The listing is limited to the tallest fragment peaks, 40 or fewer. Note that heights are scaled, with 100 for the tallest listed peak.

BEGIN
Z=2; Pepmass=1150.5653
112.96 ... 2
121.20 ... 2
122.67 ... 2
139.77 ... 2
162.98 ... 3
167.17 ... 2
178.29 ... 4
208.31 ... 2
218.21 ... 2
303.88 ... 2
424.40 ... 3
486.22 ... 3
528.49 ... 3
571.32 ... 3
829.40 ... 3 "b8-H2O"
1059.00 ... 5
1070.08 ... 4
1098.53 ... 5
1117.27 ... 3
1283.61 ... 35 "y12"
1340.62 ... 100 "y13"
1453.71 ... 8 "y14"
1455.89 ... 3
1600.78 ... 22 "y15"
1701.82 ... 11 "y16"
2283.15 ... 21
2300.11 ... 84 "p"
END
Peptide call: LAAEDVTFIGPDTHAIQAMGDK
Estimated confidence: about even, 60%
Not ruled out: none found

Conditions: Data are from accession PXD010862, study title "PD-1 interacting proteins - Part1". Species of origin: Mus musculus. The protease here was trypsin. MS used: Orbitrap Fusion Lumos. Where isotope peaks gave a fragment's charge, it was converted to its singly charged m/z.